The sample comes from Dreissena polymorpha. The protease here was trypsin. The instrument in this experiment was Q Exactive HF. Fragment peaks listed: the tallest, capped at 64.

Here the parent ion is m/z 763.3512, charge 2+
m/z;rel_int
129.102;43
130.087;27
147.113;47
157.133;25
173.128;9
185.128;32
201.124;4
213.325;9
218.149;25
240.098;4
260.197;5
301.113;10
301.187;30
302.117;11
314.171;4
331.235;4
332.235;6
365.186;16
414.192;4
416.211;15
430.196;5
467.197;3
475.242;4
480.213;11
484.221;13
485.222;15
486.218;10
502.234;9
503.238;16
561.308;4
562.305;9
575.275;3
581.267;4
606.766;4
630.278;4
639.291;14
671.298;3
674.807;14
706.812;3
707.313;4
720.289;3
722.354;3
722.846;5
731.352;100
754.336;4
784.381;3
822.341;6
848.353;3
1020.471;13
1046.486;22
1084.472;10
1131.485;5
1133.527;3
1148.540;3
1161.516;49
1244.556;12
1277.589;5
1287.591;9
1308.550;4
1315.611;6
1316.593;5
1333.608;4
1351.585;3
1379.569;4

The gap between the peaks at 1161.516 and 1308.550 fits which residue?
For a gap of 147.034, the match is methionine (M) with oxidation, with residue mass 147.035.

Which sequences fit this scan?
LAEQGERFDDM(ox)AK [confident]

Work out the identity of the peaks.
147.11 [y1] | 218.15 [y2] | 365.19 [y3] | 480.21 [y4] | 1084.47 [y9] | 606.77 [y10++] | 671.30 [y11++] | 706.81 [y12++] | 185.13 [b2] | 314.17 [b3] | 1046.49 [b9] | 1161.52 [b10] | 581.27 [b10++] | 1308.55 [b11] | 129.10 [y1-H2O] | 130.09 [y1-NH3] | 201.12 [y2-NH3] | 301.19 [y3-CH4SO] | 416.21 [y4-CH4SO] | 1020.47 [y9-CH4SO] | 639.29 [y11-CH4SO++] | 674.81 [y12-CH4SO++] | 1244.56 [b11-CH4SO] | 157.13 [a2] | 1133.53 [a10] | 731.35 [p-CH4SO++] | 754.34 [p-H2O++] | 707.31 [y12++ isotope]